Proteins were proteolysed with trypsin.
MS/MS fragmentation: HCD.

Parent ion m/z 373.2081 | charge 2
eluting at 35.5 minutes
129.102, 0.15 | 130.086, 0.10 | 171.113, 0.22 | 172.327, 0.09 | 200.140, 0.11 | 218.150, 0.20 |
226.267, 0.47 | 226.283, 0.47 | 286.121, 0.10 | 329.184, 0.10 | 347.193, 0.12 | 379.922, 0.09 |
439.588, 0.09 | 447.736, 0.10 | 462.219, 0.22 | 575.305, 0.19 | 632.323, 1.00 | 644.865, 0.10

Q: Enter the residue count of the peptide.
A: Residues: 7.

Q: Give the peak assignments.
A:
| m/z | ion |
|---|---|
| 218.150 | y2 |
| 347.193 | y3 |
| 462.219 | y4 |
| 575.305 | y5 |
| 632.323 | y6 |
| 171.113 | b2 |
| 129.102 | y1-18 |
| 130.086 | y1-17 |
| 200.140 | y2-18 |
| 329.184 | y3-18 |

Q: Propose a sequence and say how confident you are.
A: LGLDEAK
Estimated probability: 99%
Could also be: none found

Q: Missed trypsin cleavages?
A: No.

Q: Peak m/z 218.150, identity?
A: You are looking at y2 at m/z 218.150, which corresponds to the last 2 residues (AK), charge 1+.